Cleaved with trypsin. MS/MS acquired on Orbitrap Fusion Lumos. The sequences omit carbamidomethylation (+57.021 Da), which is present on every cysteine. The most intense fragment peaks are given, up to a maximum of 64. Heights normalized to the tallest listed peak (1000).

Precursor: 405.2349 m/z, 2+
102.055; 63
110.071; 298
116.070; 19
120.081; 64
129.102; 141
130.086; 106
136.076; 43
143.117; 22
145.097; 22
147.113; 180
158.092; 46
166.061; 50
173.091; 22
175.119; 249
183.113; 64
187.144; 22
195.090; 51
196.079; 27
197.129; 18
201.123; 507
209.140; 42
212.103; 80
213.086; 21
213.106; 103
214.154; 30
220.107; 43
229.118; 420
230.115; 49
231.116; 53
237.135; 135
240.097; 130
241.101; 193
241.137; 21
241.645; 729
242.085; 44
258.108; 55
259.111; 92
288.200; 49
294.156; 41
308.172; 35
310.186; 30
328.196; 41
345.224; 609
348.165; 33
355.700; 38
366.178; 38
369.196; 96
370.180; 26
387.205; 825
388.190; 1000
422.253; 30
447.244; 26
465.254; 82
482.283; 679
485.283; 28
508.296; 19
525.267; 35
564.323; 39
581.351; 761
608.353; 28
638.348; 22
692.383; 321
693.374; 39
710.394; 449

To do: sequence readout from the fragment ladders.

With m/z 405.2349 and charge 2+, the precursor has a neutral mass of 808.455 Da.

The y-ion series, read from the C-terminus, with a start of 19.018 (water plus a proton):
y1 175.119: +156.101 = R
y2 288.200: +113.081 = L/I
y3 345.224: +57.024 = G
y4 482.283: +137.059 = H
y5 581.351: +99.068 = V
y6 710.394: +129.043 = E
The gap from the last y ion to the whole peptide (MH+) is 99.07, which corresponds to V

The peptide in the match is VEVHGLR, at 808.456 Da by calculation. The masses do not tell L from I, so that choice is not read from the ladders.

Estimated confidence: 99%
Assignments: 175.119: y1, 288.200: y2, 345.224: y3, 482.283: y4, 241.645: y4++, 581.351: y5, 710.394: y6, 355.700: y6++, 229.118: b2, 158.092: y1-NH3, 328.196: y3-NH3, 564.323: y5-NH3, 692.383: y6-H2O, 201.123: a2, 209.140: internal VH-CO, 237.135: internal VH, 294.156: internal VHG, 308.172: internal HGL, 348.165: internal EVH-H2O, 366.178: internal EVH, 102.055: imm. E, 110.071: imm. H